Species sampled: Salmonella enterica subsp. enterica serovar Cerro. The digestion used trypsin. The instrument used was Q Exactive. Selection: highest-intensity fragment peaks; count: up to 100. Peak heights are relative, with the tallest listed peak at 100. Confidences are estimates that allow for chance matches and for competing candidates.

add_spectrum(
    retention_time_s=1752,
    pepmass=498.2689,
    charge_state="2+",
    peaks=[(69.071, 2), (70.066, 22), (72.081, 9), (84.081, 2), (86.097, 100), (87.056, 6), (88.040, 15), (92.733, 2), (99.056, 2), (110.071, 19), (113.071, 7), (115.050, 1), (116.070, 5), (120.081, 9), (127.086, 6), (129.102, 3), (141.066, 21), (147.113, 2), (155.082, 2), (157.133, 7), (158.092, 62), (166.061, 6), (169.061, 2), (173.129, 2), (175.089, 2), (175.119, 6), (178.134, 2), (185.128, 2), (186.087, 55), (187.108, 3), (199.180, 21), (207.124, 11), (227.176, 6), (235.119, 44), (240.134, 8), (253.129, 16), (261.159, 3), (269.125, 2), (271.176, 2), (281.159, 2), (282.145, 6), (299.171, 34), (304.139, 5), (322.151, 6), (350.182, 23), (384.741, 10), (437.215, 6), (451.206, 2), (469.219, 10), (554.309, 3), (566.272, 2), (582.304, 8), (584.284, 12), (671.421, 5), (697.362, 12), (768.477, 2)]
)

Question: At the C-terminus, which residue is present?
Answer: Proline, P.

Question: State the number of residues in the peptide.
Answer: 9 residues in total.

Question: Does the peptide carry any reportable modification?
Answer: Negative.

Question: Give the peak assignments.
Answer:
116.070,y1
253.129,y2
350.182,y3
437.215,y4
584.284,y5
697.362,y6
186.087,b2
299.171,b3
235.119,y2-18
566.272,y5-18
169.061,b2-17
281.159,b3-18
282.145,b3-17
87.056,a1
158.092,a2
271.176,a3
157.133,int(AI-28)
185.128,int(AI)
199.180,int(II-28)
227.176,int(II)
261.159,int(IF)
304.139,int(SPH-18)
322.151,int(SPH)
469.219,int(FSPH)
70.066,immonium P
86.097,immonium L/I
110.071,immonium H
120.081,immonium F

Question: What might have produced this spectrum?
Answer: NAIIFSPHP
Estimated confidence: confident
Could also be: none

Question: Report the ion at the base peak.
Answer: m/z 86.097 = immonium L/I; the immonium ion of leucine or isoleucine.

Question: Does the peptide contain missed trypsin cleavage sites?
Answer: No missed cleavages.

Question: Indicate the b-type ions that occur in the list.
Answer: b2 and b3.